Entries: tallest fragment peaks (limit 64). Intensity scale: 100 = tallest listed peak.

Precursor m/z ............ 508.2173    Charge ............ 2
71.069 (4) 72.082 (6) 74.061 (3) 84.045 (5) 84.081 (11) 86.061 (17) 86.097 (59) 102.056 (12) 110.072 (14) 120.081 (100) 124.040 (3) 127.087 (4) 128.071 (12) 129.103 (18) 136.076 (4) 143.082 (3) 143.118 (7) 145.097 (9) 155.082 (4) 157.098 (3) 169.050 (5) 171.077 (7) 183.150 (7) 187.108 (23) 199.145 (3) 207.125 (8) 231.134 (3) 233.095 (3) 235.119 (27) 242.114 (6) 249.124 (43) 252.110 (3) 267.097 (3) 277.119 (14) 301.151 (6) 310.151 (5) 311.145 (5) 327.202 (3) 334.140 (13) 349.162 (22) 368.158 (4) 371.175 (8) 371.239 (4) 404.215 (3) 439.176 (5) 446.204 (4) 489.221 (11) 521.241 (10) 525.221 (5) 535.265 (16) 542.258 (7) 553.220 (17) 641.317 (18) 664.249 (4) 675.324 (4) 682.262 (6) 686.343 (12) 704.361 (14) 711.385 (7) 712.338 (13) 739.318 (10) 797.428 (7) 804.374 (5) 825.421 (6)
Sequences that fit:
1) FEGM[Oxidation]PHNPA, probability 0.95
Modified residues: oxidation on M4
Formula: C44H62N12O14S
From protein: Ameloblastin (AMBN, Q9NP70)
Taxon: Homo sapiens
Neutral mass: 1014.420 Da
Peaks accounted for:
120.081  imm F
249.124  a2
187.108  y2
349.162  int(PHN)
535.265  y5
110.072  imm H
277.119  b2
334.140  b3
102.056  imm E
739.318  y7
301.151  y3
84.045  imm E-H2O
439.176  int(GM[Oxidation]PH)
675.324  y7-CH4SO

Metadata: Sample: Homo sapiens. Sample details: material: tooth enamel (archaeological remains). Note that the peptides were measured with no protease digestion. Which instrument? Q Exactive.